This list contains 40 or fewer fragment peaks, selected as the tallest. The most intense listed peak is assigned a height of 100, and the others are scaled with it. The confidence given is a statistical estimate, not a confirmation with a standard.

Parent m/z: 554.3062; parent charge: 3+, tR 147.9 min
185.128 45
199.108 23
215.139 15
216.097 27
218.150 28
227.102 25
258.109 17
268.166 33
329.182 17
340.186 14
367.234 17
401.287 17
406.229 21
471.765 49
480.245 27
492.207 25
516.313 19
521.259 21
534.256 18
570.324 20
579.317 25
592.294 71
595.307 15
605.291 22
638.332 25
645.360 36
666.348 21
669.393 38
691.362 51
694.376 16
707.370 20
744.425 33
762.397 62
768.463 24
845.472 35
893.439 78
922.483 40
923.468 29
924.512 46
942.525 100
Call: SQLLQVVMAVADTSAK
Confidence: almost certain
Next best: none found
Formula: C71H125N19O24S; Precursor error: +6.1 ppm; Bonds covered: 11 of 15; Protein match: HAUS augmin-like complex subunit 7 (HAUS7, Q99871); Protein's organism: Homo sapiens; Precursor neutral mass: 1659.897 Da; Stretches of unproven order: S1-Q2, L4-Q5, T13-S14, A15-K16
Marked peaks:
* 216.097 = b2
* 218.150 = y2
* 329.182 = b3
* 406.229 = y4
* 521.259 = y5
* 570.324 = b5
* 592.294 = y6
* 669.393 = b6
* 691.362 = y7
* 762.397 = y8
* 768.463 = b7
* 893.439 = y9

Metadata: The sample is from Homo sapiens. Conditions of this sample: run type: fraction series; material: cell lysate tryptic digest; method: 2D SCX-RP UHPLC-MS/MS, long gradients; fraction: SCX 10 mM salt step. The data were collected using HCD fragmentation.